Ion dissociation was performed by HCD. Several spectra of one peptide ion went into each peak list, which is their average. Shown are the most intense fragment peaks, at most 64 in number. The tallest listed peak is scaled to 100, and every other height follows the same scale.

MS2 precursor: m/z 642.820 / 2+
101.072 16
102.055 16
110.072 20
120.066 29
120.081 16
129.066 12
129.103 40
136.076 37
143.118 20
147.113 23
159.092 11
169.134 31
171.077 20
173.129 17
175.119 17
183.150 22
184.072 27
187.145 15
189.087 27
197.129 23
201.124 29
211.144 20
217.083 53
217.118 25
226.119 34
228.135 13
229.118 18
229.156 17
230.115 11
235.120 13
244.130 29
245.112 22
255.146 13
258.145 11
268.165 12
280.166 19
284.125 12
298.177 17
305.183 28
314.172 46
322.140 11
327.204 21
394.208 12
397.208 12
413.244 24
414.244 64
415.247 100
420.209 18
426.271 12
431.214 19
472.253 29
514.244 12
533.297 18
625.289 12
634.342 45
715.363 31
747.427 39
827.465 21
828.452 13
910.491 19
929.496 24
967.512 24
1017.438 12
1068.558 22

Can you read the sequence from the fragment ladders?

The precursor ion at m/z 642.820 carries charge 2+, so its neutral mass is 1283.625 Da.

Beginning at water plus a proton (19.018), read the y ions from the C-terminus:
y1 147.113: +128.095 = K
y3 305.183: +158.070 = possibly A + S, or G + T
y4 420.209: +115.026 = D
y5 533.297: +113.088 = L/I
y6 634.342: +101.045 = T
y7 747.427: +113.085 = L/I
y8 910.491: +163.064 = Y
y9 967.512: +57.021 = G
y10 1068.558: +101.046 = T
Subtract the last y ion from the whole peptide (MH+): 216.07 = possibly C + L/I, or D + T, or E + S

These steps get as far as [216.07]TGYLTLD[158.070]K, leaving the gaps open. Read L as L or I.

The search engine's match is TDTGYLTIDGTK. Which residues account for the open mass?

216.07 Da is TD, whose residues add up to 216.075.
158.070 Da is GT, whose residues add up to 158.069.
Peptide mass: 1283.625 Da (calculated).

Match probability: 99%
Fragment annotation: b(2)+ (217.083) | y(6)+ (634.342) | y(1)-H2O+ (129.103) | y(7)+ (747.427) | Y immonium (136.076) | y(3)+ (305.183) | a(2)+ (189.087) | y(9)+ (967.512) | y(1)+ (147.113) | y(10)+ (1068.558) | y(8)+ (910.491) | y(5)+ (533.297) | y(4)+ (420.209) | int(TGY) (322.140)